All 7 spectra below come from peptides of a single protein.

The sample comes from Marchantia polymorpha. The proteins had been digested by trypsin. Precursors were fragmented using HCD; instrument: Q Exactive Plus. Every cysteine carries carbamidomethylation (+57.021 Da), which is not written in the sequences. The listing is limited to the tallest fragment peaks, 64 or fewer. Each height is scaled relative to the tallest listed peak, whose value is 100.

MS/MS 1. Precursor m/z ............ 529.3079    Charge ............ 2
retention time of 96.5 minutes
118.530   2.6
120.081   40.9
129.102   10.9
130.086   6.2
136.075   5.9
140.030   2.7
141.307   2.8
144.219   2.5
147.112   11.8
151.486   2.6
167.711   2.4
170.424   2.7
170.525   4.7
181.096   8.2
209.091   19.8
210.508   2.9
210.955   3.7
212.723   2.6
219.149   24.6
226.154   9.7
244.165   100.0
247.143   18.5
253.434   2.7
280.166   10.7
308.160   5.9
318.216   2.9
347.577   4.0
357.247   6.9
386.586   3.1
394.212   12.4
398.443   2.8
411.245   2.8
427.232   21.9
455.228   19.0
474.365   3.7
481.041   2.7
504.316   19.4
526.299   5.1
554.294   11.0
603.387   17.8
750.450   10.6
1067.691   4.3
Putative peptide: (pyro)-QPVFVFIPK, firm, 99%
Assigned peaks: 120.08 F immonium | 129.10 y1-H2O | 130.09 y1-NH3 | 147.11 y1 | 181.10 a2 | 209.09 b2 | 219.15 int(VF-CO) | 226.15 y2-H2O | 244.17 y2 | 247.14 int(VF) | 280.17 a3 | 308.16 b3 | 357.25 y3 | 394.21 int(FVF) | 427.23 a4 | 455.23 b4 | 504.32 y4 | 526.30 a5 | 554.29 b5 | 603.39 y5 | 750.45 y6

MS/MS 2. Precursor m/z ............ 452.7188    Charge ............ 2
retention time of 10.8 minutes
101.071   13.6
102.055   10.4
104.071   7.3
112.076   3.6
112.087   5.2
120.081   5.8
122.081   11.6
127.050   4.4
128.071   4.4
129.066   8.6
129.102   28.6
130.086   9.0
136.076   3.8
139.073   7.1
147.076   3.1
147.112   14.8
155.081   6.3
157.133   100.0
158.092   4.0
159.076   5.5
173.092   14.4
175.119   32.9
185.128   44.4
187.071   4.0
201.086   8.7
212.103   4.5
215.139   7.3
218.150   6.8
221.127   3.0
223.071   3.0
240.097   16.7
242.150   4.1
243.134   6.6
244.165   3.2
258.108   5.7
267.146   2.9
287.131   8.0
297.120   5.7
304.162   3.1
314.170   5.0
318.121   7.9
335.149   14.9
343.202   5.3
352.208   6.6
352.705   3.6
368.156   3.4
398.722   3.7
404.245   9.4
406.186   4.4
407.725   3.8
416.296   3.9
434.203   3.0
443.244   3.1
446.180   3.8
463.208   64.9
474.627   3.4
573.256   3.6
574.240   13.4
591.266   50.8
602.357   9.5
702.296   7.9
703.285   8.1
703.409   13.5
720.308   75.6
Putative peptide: ALEQGACR, firm, 99%
Assigned peaks: 101.07 Q immonium | 102.06 E immonium | 112.09 R-NH3 immonium | 129.07 int(GA) | 157.13 a2 | 158.09 y1-NH3 | 175.12 y1 | 185.13 b2 | 215.14 int(LE-CO) | 240.10 int(EQ-H2O) | 243.13 int(LE) | 258.11 int(EQ) | 314.17 b3 | 318.12 y2-NH3 | 335.15 y2 | 406.19 y3 | 446.18 y4-NH3 | 463.21 y4 | 574.24 y5-NH3 | 591.27 y5 | 702.30 y6-H2O | 703.29 y6-NH3 | 720.31 y6

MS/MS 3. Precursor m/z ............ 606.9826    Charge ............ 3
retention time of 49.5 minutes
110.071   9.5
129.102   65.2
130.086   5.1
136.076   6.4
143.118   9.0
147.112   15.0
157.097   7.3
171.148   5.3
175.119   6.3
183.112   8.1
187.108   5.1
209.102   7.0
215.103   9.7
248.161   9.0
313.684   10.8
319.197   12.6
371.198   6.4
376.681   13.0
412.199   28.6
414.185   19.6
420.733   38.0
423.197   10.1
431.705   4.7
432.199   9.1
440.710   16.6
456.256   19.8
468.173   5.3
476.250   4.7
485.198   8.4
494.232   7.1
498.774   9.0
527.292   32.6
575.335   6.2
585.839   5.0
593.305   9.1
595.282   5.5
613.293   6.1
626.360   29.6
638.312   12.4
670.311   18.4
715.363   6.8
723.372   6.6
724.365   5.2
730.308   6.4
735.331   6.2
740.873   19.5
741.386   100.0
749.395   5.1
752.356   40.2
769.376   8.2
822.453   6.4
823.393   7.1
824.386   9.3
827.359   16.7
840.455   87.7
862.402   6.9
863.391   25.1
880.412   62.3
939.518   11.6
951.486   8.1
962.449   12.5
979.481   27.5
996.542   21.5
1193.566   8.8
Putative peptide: (pyro)-QVKPSDNAGVVDVAHATK, firm, 99%
Assigned peaks: 110.07 H immonium | 129.10 y1-H2O | 130.09 y1-NH3 | 147.11 y1 | 157.10 int(GV) | 183.11 a2 | 187.11 int(VD-CO) | 209.10 int(AH) | 215.10 int(VD) | 248.16 y2 | 313.68 y6(2+) | 319.20 y3 | 371.20 y7(2+) | 376.68 b7(2+) | 412.20 b8(2+) | 420.73 y8(2+) | 423.20 int(DVAH) | 431.71 b9-H2O(2+) | 432.20 b9-NH3(2+) | 440.71 b9(2+) | 456.26 y4 | 485.20 int(PSDNA) | 498.77 y10(2+) | 527.29 y5 | 626.36 y6 | 638.31 b6 | 723.37 y7-H2O | 724.37 y7-NH3 | 735.33 b7-NH3 | 740.87 y15(2+) | 741.39 y7 | 752.36 b7 | 823.39 b8 | 840.46 y8 | 862.40 b9-H2O | 863.39 b9-NH3 | 880.41 b9 | 939.52 y9 | 951.49 a10 | 962.45 b10-NH3 | 979.48 b10 | 996.54 y10 | 1193.57 b12

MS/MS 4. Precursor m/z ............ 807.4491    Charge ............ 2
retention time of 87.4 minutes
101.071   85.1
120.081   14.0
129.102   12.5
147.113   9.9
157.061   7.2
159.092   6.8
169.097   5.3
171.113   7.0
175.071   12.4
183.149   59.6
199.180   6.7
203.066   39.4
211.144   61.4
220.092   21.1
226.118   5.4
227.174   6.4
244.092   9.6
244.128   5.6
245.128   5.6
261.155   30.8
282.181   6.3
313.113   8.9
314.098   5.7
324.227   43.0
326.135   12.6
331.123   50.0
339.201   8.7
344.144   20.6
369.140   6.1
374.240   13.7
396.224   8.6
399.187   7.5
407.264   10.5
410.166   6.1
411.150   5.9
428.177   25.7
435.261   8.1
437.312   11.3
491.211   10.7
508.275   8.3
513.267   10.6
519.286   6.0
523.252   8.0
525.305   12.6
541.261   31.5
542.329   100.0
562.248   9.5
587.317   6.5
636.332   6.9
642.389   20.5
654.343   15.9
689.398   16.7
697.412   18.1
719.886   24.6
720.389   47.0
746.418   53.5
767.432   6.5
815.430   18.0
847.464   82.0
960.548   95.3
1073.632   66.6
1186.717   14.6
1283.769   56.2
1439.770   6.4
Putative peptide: SDQPIILTGFPALNK, firm, 99%
Assigned peaks: 101.07 Q immonium | 120.08 F immonium | 129.10 y1-H2O | 147.11 y1 | 169.10 int(PA) | 175.07 a2 | 183.15 int(PI-CO) | 199.18 int(II-CO) | 203.07 b2 | 211.14 int(PI) | 226.12 int(QP) | 227.17 int(II) | 244.09 int(DQ) | 244.13 y2-NH3 | 245.13 int(FP) | 261.16 y2 | 282.18 int(PAL) | 313.11 b3-H2O | 314.10 b3-NH3 | 324.23 int(PII) | 331.12 b3 | 339.20 int(QPI) | 374.24 y3 | 396.22 int(PALN) | 410.17 b4-H2O | 411.15 b4-NH3 | 428.18 b4 | 437.31 int(PIIL) | 513.27 a5 | 523.25 b5-H2O | 525.31 y5-NH3 | 541.26 b5 | 542.33 y5 | 636.33 b6-H2O | 642.39 y12(2+) | 654.34 b6 | 689.40 y6 | 697.41 y13-H2O(2+) | 746.42 y7 | 767.43 b7 | 847.46 y8 | 960.55 y9 | 1073.63 y10 | 1186.72 y11 | 1283.77 y12

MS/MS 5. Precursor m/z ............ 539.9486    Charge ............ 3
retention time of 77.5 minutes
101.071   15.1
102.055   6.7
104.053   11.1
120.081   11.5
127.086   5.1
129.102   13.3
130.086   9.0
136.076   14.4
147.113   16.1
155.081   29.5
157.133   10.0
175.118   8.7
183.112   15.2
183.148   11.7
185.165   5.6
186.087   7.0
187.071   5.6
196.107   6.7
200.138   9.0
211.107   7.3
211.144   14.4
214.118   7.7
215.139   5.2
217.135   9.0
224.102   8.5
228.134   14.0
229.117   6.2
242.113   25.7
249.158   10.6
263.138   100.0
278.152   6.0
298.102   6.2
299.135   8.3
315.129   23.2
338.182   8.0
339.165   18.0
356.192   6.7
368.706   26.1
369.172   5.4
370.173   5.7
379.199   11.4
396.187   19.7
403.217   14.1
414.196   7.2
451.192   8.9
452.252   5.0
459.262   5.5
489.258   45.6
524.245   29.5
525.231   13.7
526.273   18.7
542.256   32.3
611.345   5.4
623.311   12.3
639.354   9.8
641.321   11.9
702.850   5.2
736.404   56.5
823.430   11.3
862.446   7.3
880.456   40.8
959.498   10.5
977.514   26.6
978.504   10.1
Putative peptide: QVQGEVPGSPIFTMK, firm, 99%
Assigned peaks: 101.07 a1 | 102.06 E immonium | 104.05 M immonium | 120.08 F immonium | 127.09 int(PG-CO) | 129.10 y1-H2O | 130.09 y1-NH3 | 147.11 y1 | 155.08 int(PG) | 183.15 int(PI-CO) | 186.09 int(QG) | 187.07 int(GE) | 200.14 a2 | 211.11 b2-NH3 | 211.14 int(PI) | 224.10 int(PGS-H2O) | 228.13 b2 | 229.12 int(EV) | 242.11 int(PGS) | 278.15 y2 | 315.13 int(QGE) | 338.18 b3-H2O | 339.17 b3-NH3 | 356.19 b3 | 368.71 y6(2+) | 379.20 y3 | 396.19 b4-NH3 | 403.22 y7-H2O(2+) | 414.20 int(VQGE) | 452.25 int(PGSPI) | 459.26 int(PIFT) | 489.26 y9(2+) | 524.25 b5-H2O | 525.23 b5-NH3 | 526.27 y4 | 542.26 b5 | 623.31 b6-H2O | 639.35 y5 | 641.32 b6 | 736.40 y6 | 823.43 y7 | 862.45 y8-H2O | 880.46 y8 | 959.50 y9-H2O | 977.51 y9

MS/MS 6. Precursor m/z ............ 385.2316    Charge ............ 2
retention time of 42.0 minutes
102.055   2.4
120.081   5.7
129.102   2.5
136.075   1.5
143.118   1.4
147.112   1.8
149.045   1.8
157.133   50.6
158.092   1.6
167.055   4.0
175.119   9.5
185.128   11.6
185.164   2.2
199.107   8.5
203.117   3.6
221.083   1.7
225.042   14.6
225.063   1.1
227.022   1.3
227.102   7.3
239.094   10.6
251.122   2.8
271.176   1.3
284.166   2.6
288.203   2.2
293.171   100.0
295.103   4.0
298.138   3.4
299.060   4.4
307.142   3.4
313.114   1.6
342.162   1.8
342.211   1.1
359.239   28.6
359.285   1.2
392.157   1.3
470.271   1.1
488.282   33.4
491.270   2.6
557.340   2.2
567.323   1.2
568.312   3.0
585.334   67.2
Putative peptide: ALPEALR, firm, 99%
Assigned peaks: 102.06 E immonium | 157.13 a2 | 158.09 y1-NH3 | 175.12 y1 | 185.13 b2 | 199.11 int(PE-CO) | 227.10 int(PE) | 271.18 y2-NH3 | 284.17 y5-H2O(2+) | 288.20 y2 | 293.17 y5(2+) | 298.14 int(PEA) | 342.21 y3-NH3 | 359.24 y3 | 470.27 y4-H2O | 488.28 y4 | 567.32 y5-H2O | 568.31 y5-NH3 | 585.33 y5

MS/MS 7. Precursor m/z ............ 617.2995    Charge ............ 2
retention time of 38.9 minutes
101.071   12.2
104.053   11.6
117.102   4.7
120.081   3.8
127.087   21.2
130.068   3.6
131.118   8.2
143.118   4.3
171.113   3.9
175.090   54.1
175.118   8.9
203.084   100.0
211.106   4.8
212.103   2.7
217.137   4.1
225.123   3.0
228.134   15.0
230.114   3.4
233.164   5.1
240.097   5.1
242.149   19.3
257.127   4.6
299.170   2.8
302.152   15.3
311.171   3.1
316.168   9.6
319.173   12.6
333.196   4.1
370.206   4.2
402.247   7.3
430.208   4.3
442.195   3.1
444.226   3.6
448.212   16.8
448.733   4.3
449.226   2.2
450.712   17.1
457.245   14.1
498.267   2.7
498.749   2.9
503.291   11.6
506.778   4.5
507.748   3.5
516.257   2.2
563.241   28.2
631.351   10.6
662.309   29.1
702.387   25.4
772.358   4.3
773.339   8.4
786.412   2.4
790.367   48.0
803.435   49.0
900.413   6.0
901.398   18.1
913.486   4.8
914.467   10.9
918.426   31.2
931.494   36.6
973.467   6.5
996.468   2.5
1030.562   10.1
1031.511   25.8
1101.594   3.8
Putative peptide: AMLQQVDEGSR, firm, 99%
Assigned peaks: 101.07 Q immonium | 104.05 M immonium | 175.09 a2 | 175.12 y1 | 203.08 b2 | 228.13 int(QV) | 242.15 int(LQ) | 316.17 b3 | 319.17 y3 | 370.21 int(LQQ) | 430.21 y4-H2O | 444.23 b4 | 448.21 y4 | 450.71 y8-H2O(2+) | 507.75 y9-NH3(2+) | 516.26 y9(2+) | 563.24 y5 | 662.31 y6 | 772.36 y7-H2O | 773.34 y7-NH3 | 790.37 y7 | 900.41 y8-H2O | 901.40 y8-NH3 | 918.43 y8 | 1031.51 y9
Another precursor seems to contribute: MAVQTAQTGGLR (2+, m/z 616.82): 302.15 b3 | 402.25 y4 | 503.29 y5 | 631.35 y6 | 702.39 y7 | 803.44 y8 | 931.49 y9 | 1030.56 y10 | 1101.59 y11

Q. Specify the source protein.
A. Uncharacterized protein (AXG93_399s1250, A0A176WL04).